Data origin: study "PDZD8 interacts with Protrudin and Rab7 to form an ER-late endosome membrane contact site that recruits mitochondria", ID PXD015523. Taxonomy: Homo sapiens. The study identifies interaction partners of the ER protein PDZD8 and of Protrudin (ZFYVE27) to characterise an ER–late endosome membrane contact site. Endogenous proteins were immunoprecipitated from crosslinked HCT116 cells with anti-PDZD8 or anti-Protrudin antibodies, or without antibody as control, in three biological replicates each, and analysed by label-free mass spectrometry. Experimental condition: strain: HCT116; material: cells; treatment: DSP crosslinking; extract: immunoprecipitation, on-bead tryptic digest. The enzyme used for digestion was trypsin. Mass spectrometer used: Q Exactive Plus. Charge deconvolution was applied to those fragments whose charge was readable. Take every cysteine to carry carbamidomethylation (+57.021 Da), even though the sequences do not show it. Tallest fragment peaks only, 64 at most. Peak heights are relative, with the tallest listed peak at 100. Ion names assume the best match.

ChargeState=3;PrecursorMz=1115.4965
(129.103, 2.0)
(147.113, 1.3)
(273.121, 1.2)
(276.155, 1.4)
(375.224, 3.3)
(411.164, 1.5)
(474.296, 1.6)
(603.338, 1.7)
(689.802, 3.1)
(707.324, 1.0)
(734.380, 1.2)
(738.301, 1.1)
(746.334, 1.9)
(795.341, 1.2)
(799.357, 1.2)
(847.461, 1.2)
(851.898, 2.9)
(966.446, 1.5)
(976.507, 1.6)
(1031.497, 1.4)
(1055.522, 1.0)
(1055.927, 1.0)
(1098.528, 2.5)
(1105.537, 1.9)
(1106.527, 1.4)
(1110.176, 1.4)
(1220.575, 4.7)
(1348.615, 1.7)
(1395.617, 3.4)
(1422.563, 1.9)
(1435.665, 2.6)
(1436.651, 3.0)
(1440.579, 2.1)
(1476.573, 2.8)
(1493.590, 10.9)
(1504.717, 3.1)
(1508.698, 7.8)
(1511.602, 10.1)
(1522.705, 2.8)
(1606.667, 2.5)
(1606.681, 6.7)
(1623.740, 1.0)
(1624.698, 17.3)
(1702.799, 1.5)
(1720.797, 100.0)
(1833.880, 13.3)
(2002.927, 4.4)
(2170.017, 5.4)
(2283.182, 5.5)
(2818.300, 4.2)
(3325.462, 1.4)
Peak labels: 147.113 is y1 +K, 276.155 is y2 +E, 375.224 is y3 +V, 474.296 is y4 +V, 603.338 is y5 +E, 734.380 is y6 +M, 847.461 is y7 +L, 976.507 is y8 +E, 1105.537 is y9 +E, 1220.575 is y10 +D, 1348.615 is y11 +Q, 1435.665 is y12 +S, 1522.705 is y13 +S, 1623.740 is y14 +T, 1720.797 is y15 +P, 1833.880 is y16 +L, 2818.300 is y25, 273.121 is b4, 1440.579 is b14, 1511.602 is b15 +A, 1624.698 is b16 +L, 129.103 is y1-H2O, 1702.799 is y15-H2O, 851.898 is y15-H2O^2, 1422.563 is b14-H2O, 1493.590 is b15-H2O, 707.324 is b15-H3PO4^2, 1606.681 is b16-H2O, 1436.651 is b28-H3PO4^2
Putative peptide: SGAGSS(ph)PETKEQNSALPTSSQDEELMEVVEK
Estimated probability: 70%
Runners-up: SGAGS(ph)SPETKEQNSALPTSSQDEELMEVVEK (20%)
Taxon: Homo sapiens | Observed mass: 3343.468 Da